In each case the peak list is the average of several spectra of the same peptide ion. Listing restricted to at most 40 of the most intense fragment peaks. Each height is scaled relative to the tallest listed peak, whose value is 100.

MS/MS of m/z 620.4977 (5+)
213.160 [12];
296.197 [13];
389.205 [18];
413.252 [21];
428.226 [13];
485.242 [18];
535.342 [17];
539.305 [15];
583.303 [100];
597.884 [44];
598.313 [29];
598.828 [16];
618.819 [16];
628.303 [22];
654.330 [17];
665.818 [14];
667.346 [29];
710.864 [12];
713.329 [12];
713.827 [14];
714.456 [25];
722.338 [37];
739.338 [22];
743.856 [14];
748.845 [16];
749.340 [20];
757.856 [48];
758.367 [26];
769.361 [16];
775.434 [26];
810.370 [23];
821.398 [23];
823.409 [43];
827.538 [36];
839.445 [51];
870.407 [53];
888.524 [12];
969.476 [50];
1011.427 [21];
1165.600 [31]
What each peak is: y4 (539.305), y5 (654.330), y6 (769.361), y7 (870.407), y8 (969.476), y8²⁺ (485.242), y10 (1165.600), y10²⁺ (583.303), y10³⁺ (389.205), y11²⁺ (618.819), y12²⁺ (667.346), y13²⁺ (710.864), b4 (428.226), b15-H2O²⁺ (713.827), b16-H2O²⁺ (749.340), internal PVV (296.197)
Matches: {"RVGDKDTGPN(deam)TGGMGAYSPAPVVTDDVHQR": "high"}
Intensity explained: 42%
Source protein: Phosphoribosylamine--glycine ligase (purD, P15640)
Residues: 217-246
Organism: Escherichia coli
Order taken from the database: R1-D4, K5-Y17, P21-V22, V27-R30

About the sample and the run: The sample derives from Escherichia coli. Fragmentation mode: HCD.